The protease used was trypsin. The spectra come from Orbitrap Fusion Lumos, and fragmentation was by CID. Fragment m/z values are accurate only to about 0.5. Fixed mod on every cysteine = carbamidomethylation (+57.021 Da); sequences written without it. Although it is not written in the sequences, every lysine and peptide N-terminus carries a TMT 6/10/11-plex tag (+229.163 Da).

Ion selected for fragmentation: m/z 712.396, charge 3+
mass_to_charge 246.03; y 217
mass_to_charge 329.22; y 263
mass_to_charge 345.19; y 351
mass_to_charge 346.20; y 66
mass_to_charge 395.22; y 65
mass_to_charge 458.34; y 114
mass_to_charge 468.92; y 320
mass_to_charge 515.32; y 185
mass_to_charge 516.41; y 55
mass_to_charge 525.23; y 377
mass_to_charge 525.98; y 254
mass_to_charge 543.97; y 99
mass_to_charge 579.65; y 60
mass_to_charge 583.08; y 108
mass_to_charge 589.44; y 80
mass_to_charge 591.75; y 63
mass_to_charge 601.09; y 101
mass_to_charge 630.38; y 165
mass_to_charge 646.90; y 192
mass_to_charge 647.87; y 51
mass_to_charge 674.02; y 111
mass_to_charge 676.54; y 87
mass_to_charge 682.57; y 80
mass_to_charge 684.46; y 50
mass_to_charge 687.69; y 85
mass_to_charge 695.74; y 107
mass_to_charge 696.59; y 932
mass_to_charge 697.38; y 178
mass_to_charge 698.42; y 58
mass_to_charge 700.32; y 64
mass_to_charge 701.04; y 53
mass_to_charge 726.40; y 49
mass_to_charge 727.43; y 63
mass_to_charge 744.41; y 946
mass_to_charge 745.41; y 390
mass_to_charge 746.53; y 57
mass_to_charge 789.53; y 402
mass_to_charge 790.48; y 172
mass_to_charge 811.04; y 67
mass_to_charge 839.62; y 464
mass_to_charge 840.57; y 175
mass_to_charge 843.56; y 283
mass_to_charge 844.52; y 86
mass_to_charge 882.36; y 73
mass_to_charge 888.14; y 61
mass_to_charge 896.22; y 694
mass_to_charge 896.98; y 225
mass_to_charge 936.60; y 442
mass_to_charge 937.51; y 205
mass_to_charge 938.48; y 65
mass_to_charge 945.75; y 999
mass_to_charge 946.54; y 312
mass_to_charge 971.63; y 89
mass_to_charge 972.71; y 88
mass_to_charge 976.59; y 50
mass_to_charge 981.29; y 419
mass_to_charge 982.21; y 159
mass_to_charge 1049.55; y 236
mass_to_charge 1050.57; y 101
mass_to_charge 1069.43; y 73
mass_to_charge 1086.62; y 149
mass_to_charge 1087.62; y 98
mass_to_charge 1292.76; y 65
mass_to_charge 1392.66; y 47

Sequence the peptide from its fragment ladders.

A precursor at m/z 712.396 with charge 3+ means a neutral mass of 2134.166 Da.

We read the y series from the C-terminus, starting from water plus a proton (19.018):
y2 246.03: +227.01 = a gap (could be A + R, or L/I + N, or Q + V, in either order)
y3 345.19: +99.16 = V
y4 458.34: +113.15 = L/I
y5 515.32: +56.98 = G
y6 630.38: +115.06 = D
y7 744.41: +114.03 = N
y8 843.56: +99.15 = V
y9 971.63: +128.07 = Q
y10 1086.62: +114.99 = D
From: last y ion; to: whole peptide (MH+); difference: 1048.55 = residues not identified by this step

The b series is read from the N-terminus and starts from a proton (1.007):
b1 329.22: +328.21 = V with the terminal +229.16
b3 589.44: +260.22 = a gap (could be E + M, or F + L/I, or L/I + M(+15.99), or P + Y, in either order)
b4 676.54: +87.10 = S
b5 789.53: +112.99 = L/I
b6 936.60: +147.07 = F
b7 1049.55: +112.95 = L/I
b9 1292.76: +243.21 = a gap (could be D + Q, or E + N, or G + W, or R + S, in either order)

Together the steps give V<260.22>SLFLDQVNDGLV<227.01>, with each open stretch written as its mass. L stands for leucine or isoleucine, which have the same mass.

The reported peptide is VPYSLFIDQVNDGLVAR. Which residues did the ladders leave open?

PY accounts for the 260.22 gap (calc. 260.116).
AR accounts for the 227.01 gap (calc. 227.138).
Peptide mass: 2134.163 Da (calculated).

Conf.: 99%
Assignments:
246.03: y2
329.22: b1
345.19: y3
458.34: y4
468.92: b6 2+
515.32: y5
516.41: y5 M+1
543.97: y10 2+
583.08: b8 2+
589.44: b3
630.38: y6
646.90: b9 2+
674.02: y12 2+
676.54: b4
696.59: b10 2+
726.40: y7-H2O
727.43: y7-NH3
744.41: y7
745.41: y7 M+1
789.53: b5
790.48: b5 M+1
811.04: b12 2+
839.62: b13 2+
843.56: y8
844.52: y8 M+1
896.22: b14 2+
936.60: b6
937.51: b6 M+1
945.75: b15 2+
971.63: y9
981.29: b16 2+
1049.55: b7
1050.57: b7 M+1
1069.43: y10-NH3
1086.62: y10
1087.62: y10 M+1
1292.76: b9